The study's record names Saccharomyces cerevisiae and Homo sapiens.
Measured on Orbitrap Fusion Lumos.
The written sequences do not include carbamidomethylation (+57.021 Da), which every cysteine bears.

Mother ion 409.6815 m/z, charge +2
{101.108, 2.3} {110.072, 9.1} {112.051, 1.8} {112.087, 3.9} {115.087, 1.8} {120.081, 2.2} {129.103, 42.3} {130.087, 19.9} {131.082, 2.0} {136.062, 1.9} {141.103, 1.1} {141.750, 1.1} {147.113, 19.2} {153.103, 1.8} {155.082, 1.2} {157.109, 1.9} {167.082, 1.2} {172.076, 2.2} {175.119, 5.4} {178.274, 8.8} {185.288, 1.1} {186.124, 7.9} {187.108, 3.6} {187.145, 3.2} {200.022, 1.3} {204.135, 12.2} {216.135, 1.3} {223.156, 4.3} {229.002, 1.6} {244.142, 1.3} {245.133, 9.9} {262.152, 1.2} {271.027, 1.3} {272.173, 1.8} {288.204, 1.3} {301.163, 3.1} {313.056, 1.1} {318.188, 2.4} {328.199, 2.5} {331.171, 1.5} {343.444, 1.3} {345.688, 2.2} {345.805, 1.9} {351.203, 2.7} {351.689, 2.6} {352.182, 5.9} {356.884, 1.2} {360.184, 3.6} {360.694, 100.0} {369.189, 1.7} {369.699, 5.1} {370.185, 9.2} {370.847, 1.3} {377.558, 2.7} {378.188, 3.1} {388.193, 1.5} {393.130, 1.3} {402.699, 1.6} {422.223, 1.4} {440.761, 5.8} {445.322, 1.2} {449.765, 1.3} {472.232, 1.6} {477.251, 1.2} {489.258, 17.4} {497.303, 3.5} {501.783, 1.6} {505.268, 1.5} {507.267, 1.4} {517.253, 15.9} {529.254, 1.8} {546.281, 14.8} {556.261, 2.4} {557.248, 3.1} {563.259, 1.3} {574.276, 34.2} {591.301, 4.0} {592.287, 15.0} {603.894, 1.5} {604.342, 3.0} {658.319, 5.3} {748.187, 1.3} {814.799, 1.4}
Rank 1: RSGS(ph)FGK
Certainty: confident, 98%
Formula: C31H52N11O13P | Calculated monoisotopic mass: 817.3484 Da | Precursor error: +0.1 ppm | Matched intensity: 58% | Order not shown by the fragments: R1-S2
Identified fragments:
- 101.108: immonium K
- 112.087: immonium R-NH3
- 120.081: immonium F
- 129.103: y1-H2O
- 130.087: y1-NH3
- 147.113: y1
- 186.124: y2-H2O
- 187.108: y2-NH3
- 204.135: y2
- 244.142: b2
- 301.163: b3
- 351.203: y3
- 360.694: parent-H3PO4 2+
- 370.185: b4-H3PO4
- 477.251: y5-H3PO4
- 517.253: b5-H3PO4
- 574.276: b6-H3PO4